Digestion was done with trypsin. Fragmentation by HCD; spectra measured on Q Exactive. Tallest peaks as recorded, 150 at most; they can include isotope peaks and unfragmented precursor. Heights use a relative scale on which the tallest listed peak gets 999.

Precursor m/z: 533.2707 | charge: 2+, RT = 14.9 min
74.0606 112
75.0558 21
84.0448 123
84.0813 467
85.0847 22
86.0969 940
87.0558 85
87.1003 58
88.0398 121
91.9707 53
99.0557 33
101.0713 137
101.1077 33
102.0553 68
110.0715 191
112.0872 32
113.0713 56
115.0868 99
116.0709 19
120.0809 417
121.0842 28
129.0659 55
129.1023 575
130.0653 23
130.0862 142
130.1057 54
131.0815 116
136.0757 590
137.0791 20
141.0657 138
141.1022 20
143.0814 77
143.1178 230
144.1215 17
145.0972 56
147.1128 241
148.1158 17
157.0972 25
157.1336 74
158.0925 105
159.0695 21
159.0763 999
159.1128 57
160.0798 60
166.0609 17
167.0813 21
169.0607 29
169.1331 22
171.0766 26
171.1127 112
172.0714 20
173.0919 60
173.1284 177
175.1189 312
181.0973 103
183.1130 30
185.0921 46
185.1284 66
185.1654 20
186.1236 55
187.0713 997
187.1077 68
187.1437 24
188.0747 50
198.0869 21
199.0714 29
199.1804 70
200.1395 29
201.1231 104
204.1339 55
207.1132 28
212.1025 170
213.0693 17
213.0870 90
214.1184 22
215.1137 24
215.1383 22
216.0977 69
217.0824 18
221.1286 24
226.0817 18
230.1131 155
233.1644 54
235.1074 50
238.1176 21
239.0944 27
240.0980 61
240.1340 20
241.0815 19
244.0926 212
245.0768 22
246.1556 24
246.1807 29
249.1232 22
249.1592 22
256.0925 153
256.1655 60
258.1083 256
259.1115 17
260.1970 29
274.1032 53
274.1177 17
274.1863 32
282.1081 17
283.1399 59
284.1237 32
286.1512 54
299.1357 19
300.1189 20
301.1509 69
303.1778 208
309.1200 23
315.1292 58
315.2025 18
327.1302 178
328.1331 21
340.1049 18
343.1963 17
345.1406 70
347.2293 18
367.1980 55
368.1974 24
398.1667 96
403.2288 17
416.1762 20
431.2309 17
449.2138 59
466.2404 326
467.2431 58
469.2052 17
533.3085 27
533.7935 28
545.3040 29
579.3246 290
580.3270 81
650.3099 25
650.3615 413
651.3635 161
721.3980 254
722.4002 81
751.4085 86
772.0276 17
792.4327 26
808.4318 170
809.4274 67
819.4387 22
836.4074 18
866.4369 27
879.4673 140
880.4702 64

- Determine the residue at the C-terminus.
  Residue: arginine (R).

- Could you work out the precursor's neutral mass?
  M = (m/z − 1.00728) × 2 = 1064.527 Da.

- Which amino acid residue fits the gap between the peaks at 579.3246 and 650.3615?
  A gap of 71.0369 fits alanine (A), residue mass 71.0371.

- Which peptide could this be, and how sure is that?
  DAASAALYGAR (98%)

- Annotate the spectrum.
  175.1189  y1
246.1556  y2
303.1778  y3
466.2404  y4
579.3246  y5
650.3615  y6
721.3980  y7
808.4318  y8
879.4673  y9
187.0713  b2
258.1083  b3
345.1406  b4
416.1762  b5
158.0925  y1-NH3
286.1512  y3-NH3
449.2138  y4-NH3
431.2309  y9-H2O++
169.0607  b2-H2O
240.0980  b3-H2O
327.1302  b4-H2O
398.1667  b5-H2O
469.2052  b6-H2O
88.0398  a1
159.0763  a2
230.1131  a3
101.0713  internal GA-CO
115.0868  internal AA-CO
129.0659  internal GA
143.0814  internal AA
157.1336  internal AL-CO
185.1284  internal AL
256.1655  internal AAL
301.1509  internal AASA
343.1963  internal SAAL
86.0969  imm. L/I
112.0872  imm. R-NH3
136.0757  imm. Y
87.1003  imm. L/I isotope
137.0791  imm. Y isotope
160.0798  a2 isotope
188.0747  b2 isotope
259.1115  b3 isotope
328.1331  b4-H2O isotope
467.2431  y4 isotope
580.3270  y5 isotope
651.3635  y6 isotope
722.4002  y7 isotope
880.4702  y9 isotope

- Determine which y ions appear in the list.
  y1, y2, y3, y4, y5, y6, y7, y8 and y9.

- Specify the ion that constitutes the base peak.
  mz=159.0763; ion=a2; description=the first 2 residues (DA), charge 1+, minus CO